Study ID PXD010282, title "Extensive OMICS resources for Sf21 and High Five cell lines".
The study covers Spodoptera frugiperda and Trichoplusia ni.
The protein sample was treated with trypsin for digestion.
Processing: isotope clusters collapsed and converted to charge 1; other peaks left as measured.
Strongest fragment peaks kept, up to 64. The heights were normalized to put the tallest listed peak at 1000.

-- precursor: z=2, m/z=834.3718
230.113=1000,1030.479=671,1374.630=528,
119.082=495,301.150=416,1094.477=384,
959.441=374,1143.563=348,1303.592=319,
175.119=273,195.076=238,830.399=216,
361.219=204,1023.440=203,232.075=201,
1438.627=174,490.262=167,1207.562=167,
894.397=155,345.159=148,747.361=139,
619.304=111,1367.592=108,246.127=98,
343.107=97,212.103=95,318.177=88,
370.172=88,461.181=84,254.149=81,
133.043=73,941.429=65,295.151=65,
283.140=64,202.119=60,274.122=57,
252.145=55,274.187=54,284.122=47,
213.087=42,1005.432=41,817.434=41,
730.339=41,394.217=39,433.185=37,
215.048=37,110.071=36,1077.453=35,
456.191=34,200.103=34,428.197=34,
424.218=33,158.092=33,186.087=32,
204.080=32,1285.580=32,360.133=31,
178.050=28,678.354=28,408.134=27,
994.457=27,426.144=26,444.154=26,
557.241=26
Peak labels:
* 175.119 = y1
* 274.187 = y2
* 361.219 = y3
* 490.262 = y4
* 619.304 = y5
* 747.361 = y6
* 894.397 = y7
* 1023.440 = y8
* 1094.477 = y9
* 1207.562 = y10
* 1367.592 = y11
* 1438.627 = y12
* 230.113 = b2
* 301.150 = b3
* 461.181 = b4
* 158.092 = y1-17
* 730.339 = y6-17
* 830.399 = y7-64
* 959.441 = y8-64
* 1005.432 = y8-18
* 1030.479 = y9-64
* 1077.453 = y9-17
* 1143.563 = y10-64
* 1303.592 = y11-64
* 1374.630 = y12-64
* 212.103 = b2-18
* 213.087 = b2-17
* 283.140 = b3-18
* 284.122 = b3-17
* 444.154 = b4-17
* 557.241 = b5-17
* 202.119 = a2
* 433.185 = a4
* 200.103 = int(QA)
* 204.080 = int(AC[+57.0215]-28)
* 232.075 = int(AC[+57.0215])
* 246.127 = int(C[+57.0215]L-28)
* 274.122 = int(C[+57.0215]L)
* 345.159 = int(AC[+57.0215]L)
* 360.133 = int(QAC[+57.0215])
* 133.043 = imm(C(cam))
Proposed peptide: TQAC[+57.0215]LAEM[+15.9949]QEESVR
Estimated confidence: confident, 99%
Modified residues: carbamidomethylation on C4 and oxidation on M8
Calculated mass: 1666.7291 Da
Bond coverage: 12 of 13
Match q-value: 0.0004